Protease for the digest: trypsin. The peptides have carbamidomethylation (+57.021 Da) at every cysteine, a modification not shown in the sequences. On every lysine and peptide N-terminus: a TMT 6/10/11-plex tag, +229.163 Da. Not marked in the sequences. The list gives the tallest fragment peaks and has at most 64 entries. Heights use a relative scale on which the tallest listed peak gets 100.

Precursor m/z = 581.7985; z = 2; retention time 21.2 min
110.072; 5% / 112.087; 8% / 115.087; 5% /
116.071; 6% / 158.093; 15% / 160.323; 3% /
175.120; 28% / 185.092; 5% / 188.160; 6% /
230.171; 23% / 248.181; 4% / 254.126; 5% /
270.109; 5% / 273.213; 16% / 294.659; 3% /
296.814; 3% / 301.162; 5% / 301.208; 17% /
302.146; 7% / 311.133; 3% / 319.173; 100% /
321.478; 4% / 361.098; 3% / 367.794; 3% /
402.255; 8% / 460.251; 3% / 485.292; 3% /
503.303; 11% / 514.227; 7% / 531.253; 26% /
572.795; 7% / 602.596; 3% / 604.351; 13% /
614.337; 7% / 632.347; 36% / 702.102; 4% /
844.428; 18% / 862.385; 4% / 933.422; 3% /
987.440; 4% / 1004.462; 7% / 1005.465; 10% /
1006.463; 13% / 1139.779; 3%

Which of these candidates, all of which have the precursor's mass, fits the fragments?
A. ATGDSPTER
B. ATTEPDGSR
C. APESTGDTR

ATTEPDGSR, option B. The number of matched b and y ions is 4 for A, 9 for B and 4 for C.

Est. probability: 99%
Ion assignments: 112.087 is R-NH3 immonium, 158.093 is y1-NH3, 175.120 is y1, 230.171 is cleaved tag, 270.109 is PDG internal, 273.213 is a1, 301.162 is y3-H2O, 301.208 is b1, 302.146 is y3-NH3, 319.173 is y3, 402.255 is b2, 485.292 is b3-H2O, 503.303 is b3, 514.227 is y5-NH3, 531.253 is y5, 572.795 is p-H2O²⁺, 604.351 is a4, 614.337 is b4-H2O, 632.347 is b4, 844.428 is b6, 862.385 is y8